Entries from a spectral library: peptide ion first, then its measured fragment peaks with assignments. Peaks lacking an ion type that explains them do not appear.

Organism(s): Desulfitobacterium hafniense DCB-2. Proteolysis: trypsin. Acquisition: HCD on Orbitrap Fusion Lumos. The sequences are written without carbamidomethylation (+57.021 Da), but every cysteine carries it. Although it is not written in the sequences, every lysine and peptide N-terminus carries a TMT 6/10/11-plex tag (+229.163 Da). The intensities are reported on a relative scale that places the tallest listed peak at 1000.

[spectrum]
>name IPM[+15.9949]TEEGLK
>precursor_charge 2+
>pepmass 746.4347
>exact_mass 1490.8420
#MZ,INTENSITY,Ion
230.17,1000,cleaved tag
315.26,233,a1+
343.26,145,b1+
376.28,128,y1+
546.39,95,y3+
675.43,84,y4+
714.44,64,p-CH4SO++
804.47,64,y5+
905.52,55,y6+
1085.61,260,y8-CH4SO+
ID confidence: almost certain

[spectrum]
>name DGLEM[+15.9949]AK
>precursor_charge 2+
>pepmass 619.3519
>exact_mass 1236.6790
#MZ,INTENSITY,Ion
230.17,184,cleaved tag
317.20,27,a1+
345.20,84,b1+
376.28,84,y1+
402.22,62,b2+
447.32,74,y2+
487.31,92,a3+
515.31,86,b3+
530.35,90,y3-CH4SO+
587.35,1000,p-CH4SO++
616.36,92,a4+
644.35,125,b4+
659.40,54,y4-CH4SO+
727.39,55,b5-CH4SO+
798.43,35,b6-CH4SO+
829.50,96,y6-CH4SO+
ID confidence: almost certain

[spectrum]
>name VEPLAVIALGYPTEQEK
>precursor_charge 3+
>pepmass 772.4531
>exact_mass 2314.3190
#MZ,INTENSITY,Ion
136.08,472,immonium Y
230.17,1000,cleaved tag
376.28,710,y1+
458.28,239,b2+
505.32,198,y2+
739.46,748,b5+
838.53,753,b6+
863.48,213,y5+
951.61,191,b7+
960.53,492,y6+
1022.65,173,b8+
ID confidence: almost certain

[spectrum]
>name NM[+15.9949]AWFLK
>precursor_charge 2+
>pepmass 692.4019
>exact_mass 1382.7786
#MZ,INTENSITY,Ion
159.09,40,immonium W
230.17,526,cleaved tag
316.22,283,a1+
344.22,242,b1+
376.28,291,y1+
427.25,151,b2-CH4SO+
489.36,200,y2+
491.25,50,b2+
498.29,239,b3-CH4SO+
562.29,43,b3+
636.43,264,y3+
660.40,1000,p-CH4SO++
684.37,242,b4-CH4SO+
748.37,38,b4+
822.51,176,y4+
831.44,215,b5-CH4SO+
893.55,151,y5+
944.53,102,b6-CH4SO+
976.59,114,y6-CH4SO+
ID confidence: almost certain